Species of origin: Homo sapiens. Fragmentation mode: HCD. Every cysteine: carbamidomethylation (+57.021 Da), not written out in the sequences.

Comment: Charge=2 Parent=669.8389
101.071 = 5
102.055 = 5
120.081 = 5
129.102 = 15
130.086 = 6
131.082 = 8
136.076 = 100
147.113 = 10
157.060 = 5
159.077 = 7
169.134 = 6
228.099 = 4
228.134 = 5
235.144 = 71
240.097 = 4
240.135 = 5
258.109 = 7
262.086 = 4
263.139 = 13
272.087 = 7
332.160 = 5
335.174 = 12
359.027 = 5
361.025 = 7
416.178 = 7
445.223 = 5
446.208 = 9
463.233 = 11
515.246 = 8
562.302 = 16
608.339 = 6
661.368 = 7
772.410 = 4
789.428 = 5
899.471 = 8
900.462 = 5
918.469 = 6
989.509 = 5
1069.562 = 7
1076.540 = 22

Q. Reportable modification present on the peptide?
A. No, there is none to report.

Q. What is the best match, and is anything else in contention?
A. YVSAEQVVQGMK
Confidence: high
Other candidates: n/a

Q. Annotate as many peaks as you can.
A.
| m/z | ion |
|---|---|
| 136.08 | imm. Y |
| 235.14 | a2 |
| 1076.54 | y10 |
| 562.30 | y5 |
| 129.10 | y1-H2O |
| 263.14 | b2 |
| 335.17 | y3 |
| 463.23 | y4 |
| 147.11 | y1 |
| 446.21 | y4-NH3 |
| 131.08 | int(SA-CO) |
| 661.37 | y6 |
| 416.18 | int(SAEQ) |
| 159.08 | int(SA) |
| 258.11 | int(EQ) |
| 918.47 | y8 |
| 130.09 | y1-NH3 |
| 900.46 | y8-H2O |
| 789.43 | y7 |
| 102.06 | imm. E |
| 445.22 | y4-H2O |
| 101.07 | imm. Q |
| 332.16 | b3-H2O |
| 228.13 | int(QV) |
| 989.51 | y9 |
| 240.10 | int(EQ-H2O) |

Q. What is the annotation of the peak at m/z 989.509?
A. m/z 989.509 is assigned as y9, that is, the last 9 residues (AEQVVQGMK), charge 1+.

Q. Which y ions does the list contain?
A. y1, y3, y4, y5, y6, y7, y8, y9 and y10.